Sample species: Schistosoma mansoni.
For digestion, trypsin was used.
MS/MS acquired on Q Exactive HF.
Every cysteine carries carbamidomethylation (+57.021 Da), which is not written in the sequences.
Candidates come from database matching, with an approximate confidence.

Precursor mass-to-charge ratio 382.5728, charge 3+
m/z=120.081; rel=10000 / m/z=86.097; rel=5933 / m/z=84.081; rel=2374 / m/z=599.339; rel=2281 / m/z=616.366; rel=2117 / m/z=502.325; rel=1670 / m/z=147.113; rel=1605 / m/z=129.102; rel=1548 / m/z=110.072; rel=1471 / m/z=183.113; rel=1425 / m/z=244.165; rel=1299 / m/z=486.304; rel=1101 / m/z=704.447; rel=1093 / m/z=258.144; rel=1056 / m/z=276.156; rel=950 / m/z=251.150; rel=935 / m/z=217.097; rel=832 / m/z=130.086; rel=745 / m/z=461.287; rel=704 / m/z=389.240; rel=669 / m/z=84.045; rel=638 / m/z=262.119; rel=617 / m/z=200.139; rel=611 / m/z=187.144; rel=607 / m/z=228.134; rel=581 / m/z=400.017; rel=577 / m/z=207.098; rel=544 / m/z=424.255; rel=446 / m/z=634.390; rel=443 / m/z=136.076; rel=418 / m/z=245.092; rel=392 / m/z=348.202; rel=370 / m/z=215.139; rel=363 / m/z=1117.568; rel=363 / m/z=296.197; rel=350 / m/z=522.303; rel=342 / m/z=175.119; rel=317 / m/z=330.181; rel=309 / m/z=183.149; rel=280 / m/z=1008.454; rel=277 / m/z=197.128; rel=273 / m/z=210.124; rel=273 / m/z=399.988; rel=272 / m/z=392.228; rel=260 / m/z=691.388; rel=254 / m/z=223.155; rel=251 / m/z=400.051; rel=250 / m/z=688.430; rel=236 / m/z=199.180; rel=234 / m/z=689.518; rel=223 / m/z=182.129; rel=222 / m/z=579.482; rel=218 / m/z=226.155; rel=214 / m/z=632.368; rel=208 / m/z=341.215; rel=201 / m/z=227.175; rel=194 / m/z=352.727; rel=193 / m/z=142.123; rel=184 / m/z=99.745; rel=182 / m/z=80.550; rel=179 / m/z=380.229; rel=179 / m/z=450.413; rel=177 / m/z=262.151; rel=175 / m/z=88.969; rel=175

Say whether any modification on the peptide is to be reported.
No, none to report.

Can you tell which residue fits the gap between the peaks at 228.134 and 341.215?
The interval measures 113.081 and matches leucine or isoleucine (L/I), residue mass 113.084.

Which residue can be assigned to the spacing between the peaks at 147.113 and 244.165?
Subtraction gives 97.052, which matches the residue mass of proline (P) (97.053).

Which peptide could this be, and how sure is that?
QVITPLHLPK (firm)

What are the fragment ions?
{"84.045": "imm Q-NH3", "84.081": "imm K-NH3", "86.097": "imm L/I", "110.072": "imm H", "129.102": "y1-H2O", "130.086": "y1-NH3", "147.113": "y1", "200.139": "a2", "210.124": "b2-H2O", "226.155": "y2-H2O", "228.134": "b2", "244.165": "y2", "341.215": "b3", "348.202": "internal PLH", "352.727": "y6^2+", "424.255": "b4-H2O", "461.287": "internal PLHL", "634.390": "b6-H2O", "704.447": "y6"}

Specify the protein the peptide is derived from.
Mannosyl-oligosaccharide glucosidase (A0A3Q0KDF2), residues 103 to 112.

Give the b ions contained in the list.
b2 and b3.